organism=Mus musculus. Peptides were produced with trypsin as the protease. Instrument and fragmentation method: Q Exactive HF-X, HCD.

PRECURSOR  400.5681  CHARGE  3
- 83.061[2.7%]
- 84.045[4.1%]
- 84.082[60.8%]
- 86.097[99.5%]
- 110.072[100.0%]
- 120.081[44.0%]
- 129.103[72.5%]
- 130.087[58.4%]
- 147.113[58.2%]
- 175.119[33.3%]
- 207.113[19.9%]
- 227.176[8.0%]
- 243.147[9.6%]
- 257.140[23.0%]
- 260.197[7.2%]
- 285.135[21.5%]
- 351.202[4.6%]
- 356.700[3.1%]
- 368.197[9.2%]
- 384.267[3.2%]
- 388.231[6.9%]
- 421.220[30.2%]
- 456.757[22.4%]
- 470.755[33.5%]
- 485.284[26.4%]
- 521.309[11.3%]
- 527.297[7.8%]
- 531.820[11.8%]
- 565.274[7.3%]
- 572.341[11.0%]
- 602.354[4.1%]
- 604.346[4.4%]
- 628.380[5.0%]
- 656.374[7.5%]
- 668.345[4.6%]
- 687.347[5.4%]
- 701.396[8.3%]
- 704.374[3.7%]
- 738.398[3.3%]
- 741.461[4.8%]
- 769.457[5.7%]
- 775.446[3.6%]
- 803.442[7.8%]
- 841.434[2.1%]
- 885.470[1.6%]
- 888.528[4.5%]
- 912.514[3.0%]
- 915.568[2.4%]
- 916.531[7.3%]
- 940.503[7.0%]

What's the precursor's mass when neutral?
From (m/z − 1.00728) × 3 we get 1198.682 Da.

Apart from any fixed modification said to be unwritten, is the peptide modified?
None.

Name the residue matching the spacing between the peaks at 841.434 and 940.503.
gap=99.069; residue=valine (V); residue mass=99.068

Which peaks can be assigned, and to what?
84.05	imm. E-H2O
84.08	imm. K-NH3
86.10	imm. L/I
110.07	imm. H
120.08	imm. F
129.10	y1-H2O
130.09	y1-NH3
147.11	y1
257.14	a2
260.20	y2
285.14	b2
356.70	b6²⁺
421.22	b7²⁺
470.76	b8²⁺
527.30	b9²⁺
531.82	y9²⁺
841.43	b7
915.57	y8
940.50	b8

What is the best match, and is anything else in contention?
HFSALREVIK [0.99]